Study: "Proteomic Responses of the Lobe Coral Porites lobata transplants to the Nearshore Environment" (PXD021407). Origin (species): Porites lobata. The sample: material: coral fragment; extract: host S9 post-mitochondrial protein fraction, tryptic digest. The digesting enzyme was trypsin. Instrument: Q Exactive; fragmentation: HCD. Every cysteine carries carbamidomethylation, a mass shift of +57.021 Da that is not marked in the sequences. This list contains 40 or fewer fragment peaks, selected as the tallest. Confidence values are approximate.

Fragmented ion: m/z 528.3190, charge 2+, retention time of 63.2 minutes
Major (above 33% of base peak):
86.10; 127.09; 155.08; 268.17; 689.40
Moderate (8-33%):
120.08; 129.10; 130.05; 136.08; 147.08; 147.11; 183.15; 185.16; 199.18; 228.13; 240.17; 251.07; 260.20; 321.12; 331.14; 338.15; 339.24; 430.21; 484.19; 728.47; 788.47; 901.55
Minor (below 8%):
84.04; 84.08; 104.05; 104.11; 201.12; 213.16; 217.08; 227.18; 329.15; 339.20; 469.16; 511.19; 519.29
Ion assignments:
147.11  y1 +K
260.20  y2 +L
519.29  y4 +CV
689.40  y6 +GL
788.47  y7 +V
901.55  y8 +L
155.08  b2 +GP
268.17  b3 +L
129.10  y1-H2O
127.09  a2
240.17  a3
185.16  internal LV-CO
213.16  internal LV
331.14  internal GLC
430.21  internal VGLC
84.08  imm. K-NH3
86.10  imm. L/I
Proposed sequence: GPLVGLCVLK
Probability correct: 0.99
Modifications: only the fixed ones
Chemical formula: C48H86N12O12S
Calculated monoisotopic mass: 1054.6209 Da
Share of listed intensity explained: 65%
Bonds covered: 6 of 9
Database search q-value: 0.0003
Protein: hypoxanthine phosphoribosyltransferase (PLOB_00028311, A0ABN8NTW8)
Location: 59-68
Organism: Porites lobata
Measured neutral mass: 1054.623 Da